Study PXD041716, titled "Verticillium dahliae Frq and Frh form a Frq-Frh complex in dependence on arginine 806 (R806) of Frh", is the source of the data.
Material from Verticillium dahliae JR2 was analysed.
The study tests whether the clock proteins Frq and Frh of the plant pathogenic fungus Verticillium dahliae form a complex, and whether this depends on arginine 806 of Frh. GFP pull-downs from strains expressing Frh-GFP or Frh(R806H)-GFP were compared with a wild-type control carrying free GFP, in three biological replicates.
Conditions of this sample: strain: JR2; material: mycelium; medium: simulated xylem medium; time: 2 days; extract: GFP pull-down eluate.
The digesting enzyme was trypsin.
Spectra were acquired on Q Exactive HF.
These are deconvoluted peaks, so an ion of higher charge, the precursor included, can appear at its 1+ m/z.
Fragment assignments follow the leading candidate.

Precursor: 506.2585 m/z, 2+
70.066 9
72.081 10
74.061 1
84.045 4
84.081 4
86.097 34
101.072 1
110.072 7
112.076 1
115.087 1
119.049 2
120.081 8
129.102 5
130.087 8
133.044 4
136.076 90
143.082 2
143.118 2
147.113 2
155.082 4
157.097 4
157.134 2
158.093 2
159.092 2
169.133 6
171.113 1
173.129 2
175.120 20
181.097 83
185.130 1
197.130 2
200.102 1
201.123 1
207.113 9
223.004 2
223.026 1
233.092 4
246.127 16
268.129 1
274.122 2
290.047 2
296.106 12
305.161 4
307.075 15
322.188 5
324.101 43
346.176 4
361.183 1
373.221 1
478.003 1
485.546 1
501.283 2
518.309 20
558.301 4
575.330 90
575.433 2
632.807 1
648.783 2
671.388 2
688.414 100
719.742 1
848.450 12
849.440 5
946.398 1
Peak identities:
175.120 → y1 +R
322.188 → y2 +F
518.309 → y4 +PV
575.330 → y5 +G
688.414 → y6 +I
848.450 → y7 +C[+57.0215]
324.101 → b2 +YC[+57.0215]
158.093 → y1-NH3
305.161 → y2-NH3
501.283 → y4-NH3
558.301 → y5-NH3
671.388 → y6-NH3
296.106 → a2
143.118 → int(IG-CO)
155.082 → int(GP)
169.133 → int(PV-CO)
171.113 → int(IG)
197.130 → int(PV)
246.127 → int(C[+57.0215]I-CO)
274.122 → int(C[+57.0215]I)
70.066 → Imm-P
72.081 → Imm-V
86.097 → Imm-L/I
120.081 → Imm-F
133.044 → Imm-C(cam)
136.076 → Imm-Y
Top hit: YC[+57.0215]IGPVFR (confidence 99%)
Elemental formula: C47H70N12O11S
Theoretical neutral mass: 1010.5008 Da
Mass error: +1.7 ppm
Share of listed intensity explained: 73%
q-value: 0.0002
Protein match: Aspartate--tRNA ligase, cytoplasmic (BJF96_g3800, A0A2J8C7E0)
Location: 346-353
Organism: Verticillium dahliae
Specificity: one end was not made by the enzyme
Order not shown by the fragments: P5-V6